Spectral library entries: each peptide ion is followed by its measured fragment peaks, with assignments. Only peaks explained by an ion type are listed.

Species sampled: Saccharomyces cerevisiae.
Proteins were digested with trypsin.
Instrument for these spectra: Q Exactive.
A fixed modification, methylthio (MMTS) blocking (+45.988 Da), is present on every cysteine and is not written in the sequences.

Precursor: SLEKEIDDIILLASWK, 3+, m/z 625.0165
- Peak: 129.102 / 28 y1-18
- Peak: 130.086 / 8 y1-17
- Peak: 147.112 / 20 y1
- Peak: 159.091 / 27 imm(W)
- Peak: 173.128 / 45 a2
- Peak: 199.180 / 29 int. II-28
- Peak: 201.123 / 28 b2
- Peak: 227.175 / 24 int. II
- Peak: 274.117 / 6 int. SW
- Peak: 330.166 / 5 b3
- Peak: 333.191 / 41 y2
- Peak: 420.223 / 31 y3
- Peak: 473.251 / 7 y4-18
- Peak: 491.260 / 77 y4
- Peak: 569.293 / 7 b5-18
- Peak: 587.300 / 17 b5
- Peak: 604.343 / 100 y5
- Peak: 700.392 / 16 b6
- Peak: 717.429 / 100 y6
- Peak: 815.414 / 21 b7
- Peak: 830.507 / 63 y7
- Peak: 930.436 / 78 b8
- Peak: 1025.519 / 8 b9-18
- Peak: 1043.526 / 66 b9
- Peak: 1156.609 / 25 b10
Conf.: 99%

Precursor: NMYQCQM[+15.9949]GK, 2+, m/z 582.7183
- Peak: 84.045 / 10 imm(Q-17)
- Peak: 84.081 / 74 imm(K-17)
- Peak: 87.055 / 21 a1
- Peak: 101.071 / 23 imm(Q)
- Peak: 104.053 / 9 imm(M)
- Peak: 129.102 / 100 y1-18
- Peak: 130.086 / 9 y1-17
- Peak: 136.075 / 53 imm(Y)
- Peak: 147.112 / 30 y1
- Peak: 218.095 / 42 a2
- Peak: 246.089 / 9 b2
- Peak: 351.169 / 8 y3
- Peak: 409.151 / 9 b3
- Peak: 479.226 / 5 y4
- Peak: 564.221 / 16 y5-64
- Peak: 628.220 / 24 y5
- Peak: 739.252 / 7 y6-17
- Peak: 756.280 / 6 y6
- Peak: 855.339 / 32 y7-64
- Peak: 919.351 / 24 y7
Conf.: 99%

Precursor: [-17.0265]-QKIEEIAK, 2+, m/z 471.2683
- Peak: 84.045 / 16 a1
- Peak: 84.081 / 46 imm(K-17)
- Peak: 86.097 / 60 imm(L/I)
- Peak: 101.071 / 11 imm(Q)
- Peak: 102.055 / 5 imm(E)
- Peak: 129.102 / 100 y1-18
- Peak: 130.086 / 26 y1-17
- Peak: 147.112 / 49 y1
- Peak: 200.139 / 6 y2-18
- Peak: 218.150 / 21 y2
- Peak: 222.123 / 10 b2-18
- Peak: 223.108 / 8 b2-17
- Peak: 240.133 / 38 b2
- Peak: 331.232 / 11 y3
- Peak: 335.209 / 8 b3-18
- Peak: 353.218 / 14 b3
- Peak: 372.178 / 12 int. IEE
- Peak: 442.264 / 5 y4-18
- Peak: 460.274 / 10 y4
- Peak: 464.248 / 4 b4-18
- Peak: 482.261 / 4 b4
- Peak: 571.307 / 4 y5-18
- Peak: 589.317 / 24 y5
- Peak: 593.299 / 6 b5-18
- Peak: 611.305 / 6 b5
- Peak: 702.400 / 21 y6
Conf.: 99%

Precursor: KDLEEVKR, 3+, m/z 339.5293
- Peak: 72.081 / 34 imm(V)
- Peak: 84.045 / 10 imm(E-18)
- Peak: 84.081 / 100 imm(K-17)
- Peak: 86.097 / 29 imm(L/I)
- Peak: 88.040 / 6 imm(D)
- Peak: 102.055 / 15 imm(E)
- Peak: 112.087 / 2 imm(R-17)
- Peak: 175.119 / 22 y1
- Peak: 201.123 / 33 int. DL-28
- Peak: 201.645 / 9 y3(2+)
- Peak: 226.118 / 2 b2-18
- Peak: 227.102 / 4 b2-17
- Peak: 229.118 / 8 int. DL
- Peak: 257.159 / 2 y4-18(2+)
- Peak: 286.189 / 2 y2-17
- Peak: 303.214 / 20 y2
- Peak: 321.681 / 6 y5-18(2+)
- Peak: 330.687 / 2 y5(2+)
- Peak: 333.853 / 6 prec-17(3+)
- Peak: 387.229 / 6 y6(2+)
- Peak: 402.285 / 9 y3
- Peak: 444.742 / 12 y7(2+)
- Peak: 531.324 / 17 y4
- Peak: 642.355 / 2 y5-18
- Peak: 660.366 / 26 y5
Conf.: 99%

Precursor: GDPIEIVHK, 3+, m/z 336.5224
- Peak: 70.066 / 80 imm(P)
- Peak: 72.081 / 46 imm(V)
- Peak: 74.060 / 24 y1(2+)
- Peak: 84.045 / 20 imm(E-18)
- Peak: 84.081 / 37 imm(K-17)
- Peak: 86.097 / 100 imm(L/I)
- Peak: 88.040 / 8 imm(D)
- Peak: 102.055 / 5 imm(E)
- Peak: 110.071 / 43 imm(H)
- Peak: 129.102 / 30 y1-18
- Peak: 130.086 / 16 y1-17
- Peak: 145.060 / 18 a2
- Peak: 147.112 / 26 y1
- Peak: 173.055 / 18 b2
- Peak: 183.149 / 34 int. PI-28
- Peak: 185.164 / 18 int. IV-28
- Peak: 211.143 / 9 int. PI
- Peak: 213.159 / 5 int. IV
- Peak: 266.160 / 10 y2-18
- Peak: 284.170 / 14 y2
- Peak: 340.186 / 9 int. PIE
- Peak: 418.254 / 3 y7(2+)
- Peak: 479.258 / 5 int. EIVH
- Peak: 496.326 / 5 y4
- Peak: 607.349 / 5 y5-18
- Peak: 625.362 / 15 y5
- Peak: 738.443 / 7 y6
Conf.: 99%

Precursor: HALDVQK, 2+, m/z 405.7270
- Peak: 72.081 / 36 imm(V)
- Peak: 84.045 / 38 imm(Q-17)
- Peak: 84.081 / 50 imm(K-17)
- Peak: 86.097 / 78 imm(L/I)
- Peak: 88.040 / 12 imm(D)
- Peak: 101.071 / 26 imm(Q)
- Peak: 110.071 / 100 imm(H)
- Peak: 129.102 / 71 y1-18
- Peak: 130.086 / 30 y1-17
- Peak: 147.112 / 39 y1
- Peak: 181.108 / 18 a2
- Peak: 209.103 / 53 b2
- Peak: 257.161 / 8 y2-18
- Peak: 258.144 / 17 y2-17
- Peak: 275.170 / 8 y2
- Peak: 300.156 / 9 int. ALD
- Peak: 304.176 / 8 b3-18
- Peak: 322.185 / 8 b3
- Peak: 374.237 / 7 y3
- Peak: 409.220 / 9 a4
- Peak: 437.213 / 47 b4
- Peak: 508.287 / 15 a5
- Peak: 536.282 / 27 b5
- Peak: 602.347 / 11 y5
- Peak: 673.389 / 12 y6
Conf.: 99%